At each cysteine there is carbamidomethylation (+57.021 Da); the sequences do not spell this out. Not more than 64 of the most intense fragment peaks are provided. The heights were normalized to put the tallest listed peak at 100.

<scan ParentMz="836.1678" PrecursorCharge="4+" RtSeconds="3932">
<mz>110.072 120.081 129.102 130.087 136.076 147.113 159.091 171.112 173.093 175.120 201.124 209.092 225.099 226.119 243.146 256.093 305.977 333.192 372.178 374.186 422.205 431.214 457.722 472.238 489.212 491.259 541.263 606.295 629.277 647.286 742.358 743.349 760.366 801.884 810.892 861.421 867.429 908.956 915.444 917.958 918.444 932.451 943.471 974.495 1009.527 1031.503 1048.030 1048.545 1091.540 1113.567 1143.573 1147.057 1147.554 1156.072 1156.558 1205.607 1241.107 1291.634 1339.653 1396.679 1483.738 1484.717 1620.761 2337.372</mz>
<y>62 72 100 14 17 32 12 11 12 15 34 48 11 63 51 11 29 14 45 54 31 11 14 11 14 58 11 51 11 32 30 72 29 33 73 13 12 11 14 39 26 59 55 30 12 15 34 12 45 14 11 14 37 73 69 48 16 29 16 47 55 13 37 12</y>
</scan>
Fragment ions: 147.113: y1, 333.192: y2, 491.259: y4, 606.295: y5, 743.349: y6, 372.178: y6 2+, 943.471: y8, 472.238: y8 2+, 1113.567: y10, 1339.653: y12, 1396.679: y13, 1483.738: y14, 742.358: y14 2+, 1620.761: y15, 810.892: y15 2+, 867.429: y16 2+, 917.958: y17 2+, 974.495: y18 2+, 1048.030: y19 2+, 1091.540: y20 2+, 1156.072: y21 2+, 1205.607: y22 2+, 1241.107: y23 2+, 1291.634: y24 2+, 1484.717: y28 2+, 243.146: b2, 374.186: b3, 489.212: b4, 647.286: b6, 760.366: b7, 861.421: b8, 431.214: b8 2+, 932.451: b9, 1031.503: b10, 1143.573: b22 2+, 129.102: y1-H2O, 130.087: y1-NH3, 801.884: y15-H2O 2+, 908.956: y17-H2O 2+, 1147.057: y21-H2O 2+, 1147.554: y21-NH3 2+, 226.119: b2-NH3, 629.277: b6-H2O, 422.205: b8-H2O 2+, 457.722: b9-H2O 2+, 171.112: int. AV, 173.093: int. TA, 201.124: int. LS, 225.099: int. HS, 110.072: immonium H, 120.081: immonium F, 159.091: immonium W
Best hit: NKMN[+0.9840]GTLTAVESFLTIHSGPEGLSIHDGTWK (prob. 98%)
Mods: deamidation on N4
Molecular formula: C147H229N39O48S
Monoisotopic mass: 3340.6398 Da
Error: +0.7 ppm
Measured neutral mass: 3340.642 Da
Residues the ladder does not order: N1-K2, G5-T6, P20-E21, S24-I25, G28-T29

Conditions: Source organism: Homo sapiens. Recorded for this sample: run type: fraction series; material: kidney cortex biopsy, pooled; fraction: gel slice 15. Cleavage enzyme: trypsin. MS/MS acquired on Q Exactive HF.